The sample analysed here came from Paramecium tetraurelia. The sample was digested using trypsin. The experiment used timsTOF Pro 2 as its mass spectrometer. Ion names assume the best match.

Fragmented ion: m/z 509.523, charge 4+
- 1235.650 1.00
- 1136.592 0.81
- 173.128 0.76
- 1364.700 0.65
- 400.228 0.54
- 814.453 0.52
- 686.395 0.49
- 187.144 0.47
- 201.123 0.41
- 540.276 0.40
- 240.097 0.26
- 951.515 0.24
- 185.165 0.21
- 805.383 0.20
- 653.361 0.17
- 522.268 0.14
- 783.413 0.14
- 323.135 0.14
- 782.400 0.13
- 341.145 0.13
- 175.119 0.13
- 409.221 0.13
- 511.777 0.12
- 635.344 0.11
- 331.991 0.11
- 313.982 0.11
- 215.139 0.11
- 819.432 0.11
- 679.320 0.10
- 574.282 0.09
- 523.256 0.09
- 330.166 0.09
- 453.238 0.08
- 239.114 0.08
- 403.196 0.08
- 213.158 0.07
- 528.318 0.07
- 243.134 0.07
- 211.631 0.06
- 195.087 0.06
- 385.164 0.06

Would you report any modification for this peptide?
No modification to report.

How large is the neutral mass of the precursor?
2034.063 Da, where the mass equals 4 times (m/z − 1.00728).

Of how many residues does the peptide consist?
Number of residues: 18.

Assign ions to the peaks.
[(175.119, "y1 +R"), (400.228, "y3 +PQ"), (528.318, "y4 +K"), (686.395, "y6 +GT"), (814.453, "y7 +Q"), (951.515, "y8 +H"), (511.777, "y9++ +A"), (1136.592, "y10 +N"), (1235.650, "y11 +V"), (1364.700, "y12 +E"), (522.268, "y14+++ +SL"), (239.114, "b2-H2O"), (240.097, "b2-NH3"), (341.145, "b3-NH3"), (453.238, "b4-H2O"), (540.276, "b5-H2O"), (653.361, "b6-H2O"), (782.400, "b7-H2O"), (173.128, "int IS-CO"), (187.144, "int TI-CO"), (201.123, "int IS"), (215.139, "int TI"), (243.134, "int LE"), (330.166, "int SLE")]

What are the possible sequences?
QQTISLEVNAHQGTKPQR - high

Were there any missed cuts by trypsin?
Missed sites: 0.

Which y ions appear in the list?
y1, y3, y4, y6, y7, y8, y9, y10, y11, y12 and y14.